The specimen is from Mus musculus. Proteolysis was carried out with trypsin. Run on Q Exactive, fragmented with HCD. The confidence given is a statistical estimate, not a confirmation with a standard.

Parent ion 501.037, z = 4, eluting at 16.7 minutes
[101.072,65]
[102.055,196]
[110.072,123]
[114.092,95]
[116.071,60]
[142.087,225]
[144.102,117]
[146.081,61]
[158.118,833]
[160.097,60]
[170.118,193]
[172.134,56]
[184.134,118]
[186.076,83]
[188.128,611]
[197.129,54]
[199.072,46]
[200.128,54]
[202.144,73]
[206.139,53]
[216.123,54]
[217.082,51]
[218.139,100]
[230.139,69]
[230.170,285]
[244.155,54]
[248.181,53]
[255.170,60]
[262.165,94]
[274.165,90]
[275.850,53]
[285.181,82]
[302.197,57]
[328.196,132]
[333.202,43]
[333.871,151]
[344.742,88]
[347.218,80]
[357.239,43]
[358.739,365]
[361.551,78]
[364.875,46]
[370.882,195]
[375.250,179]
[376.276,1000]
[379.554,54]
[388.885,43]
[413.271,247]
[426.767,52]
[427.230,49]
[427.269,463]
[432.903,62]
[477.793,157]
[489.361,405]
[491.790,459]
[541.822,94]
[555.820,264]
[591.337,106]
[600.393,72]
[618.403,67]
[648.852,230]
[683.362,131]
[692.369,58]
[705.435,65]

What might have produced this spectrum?
[TMT6plex]-K[TMT6plex]EHEQADSEIK[TMT6plex] (prob. 0.99)

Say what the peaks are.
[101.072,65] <imm. Q>
[102.055,196] <imm. E>
[110.072,123] <imm. H>
[114.092,95] <?>
[116.071,60] <?>
[142.087,225] <?>
[144.102,117] <?>
[146.081,61] <?>
[158.118,833] <?>
[160.097,60] <?>
[170.118,193] <?>
[172.134,56] <?>
[184.134,118] <?>
[186.076,83] <?>
[188.128,611] <?>
[197.129,54] <?>
[199.072,46] <internal SE-H2O>
[200.128,54] <?>
[202.144,73] <?>
[206.139,53] <?>
[216.123,54] <?>
[217.082,51] <internal SE>
[218.139,100] <?>
[230.139,69] <?>
[230.170,285] <tag ion>
[244.155,54] <?>
[248.181,53] <?>
[255.170,60] <?>
[262.165,94] <?>
[274.165,90] <?>
[275.850,53] <?>
[285.181,82] <b3+++>
[302.197,57] <?>
[328.196,132] <b4+++>
[333.202,43] <?>
[333.871,151] <?>
[344.742,88] <?>
[347.218,80] <?>
[357.239,43] <?>
[358.739,365] <b2++>
[361.551,78] <?>
[364.875,46] <?>
[370.882,195] <b5+++>
[375.250,179] <?>
[376.276,1000] <y1>
[379.554,54] <?>
[388.885,43] <?>
[413.271,247] <?>
[426.767,52] <?>
[427.230,49] <?>
[427.269,463] <b3++>
[432.903,62] <b7+++>
[477.793,157] <?>
[489.361,405] <y2>
[491.790,459] <b4++>
[541.822,94] <?>
[555.820,264] <b5++>
[591.337,106] <b6++>
[600.393,72] <y3-H2O>
[618.403,67] <y3>
[648.852,230] <b7++>
[683.362,131] <b8-H2O++>
[692.369,58] <b8++>
[705.435,65] <y4>

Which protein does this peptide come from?
Thyroid hormone receptor interactor 11 (Trip11, B2RY51), residues 1383 to 1393.